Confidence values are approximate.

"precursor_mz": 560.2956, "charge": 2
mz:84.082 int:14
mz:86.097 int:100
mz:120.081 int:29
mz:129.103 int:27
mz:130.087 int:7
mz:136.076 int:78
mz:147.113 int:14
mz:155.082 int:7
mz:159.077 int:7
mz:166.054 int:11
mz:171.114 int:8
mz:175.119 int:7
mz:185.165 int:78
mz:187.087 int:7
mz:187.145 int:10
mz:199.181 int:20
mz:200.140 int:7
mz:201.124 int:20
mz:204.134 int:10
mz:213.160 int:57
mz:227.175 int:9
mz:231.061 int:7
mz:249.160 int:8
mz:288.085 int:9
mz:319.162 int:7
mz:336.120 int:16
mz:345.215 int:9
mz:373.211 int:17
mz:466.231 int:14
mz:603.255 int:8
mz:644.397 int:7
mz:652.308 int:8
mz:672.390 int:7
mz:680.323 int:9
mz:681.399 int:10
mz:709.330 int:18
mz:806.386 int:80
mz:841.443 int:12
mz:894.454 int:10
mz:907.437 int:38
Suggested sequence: LVTPGWFD(cam)K
Confidence: 75%
Precursor neutral mass: 1118.577 Da
Annotation: imm K-17 at 84.082 | imm L/I at 86.097 | imm F at 120.081 | y1-18 at 129.103 | y1-17 at 130.087 | y1 at 147.113 | internal PG at 155.082 | a2 at 185.165 | internal VT at 201.124 | b2 at 213.160 | y2 at 319.162 | y3 at 466.231 | y4 at 652.308 | y5 at 709.330 | y6 at 806.386 | y7 at 907.437

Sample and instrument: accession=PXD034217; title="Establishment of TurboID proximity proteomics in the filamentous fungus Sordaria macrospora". Sample organism: Sordaria macrospora. Sample details: material: mycelium; medium: Sordaria Westergaard's medium with 50 nM biotin and 40 mg/L arginine; time: 4 days growth; treatment: biotin boost 10 µM, 30 min; extract: biotin affinity purification (Strep-Tactin). Digestion was done with trypsin. Data acquired on Q Exactive HF. Where isotope peaks gave a fragment's charge, it was converted to its singly charged m/z.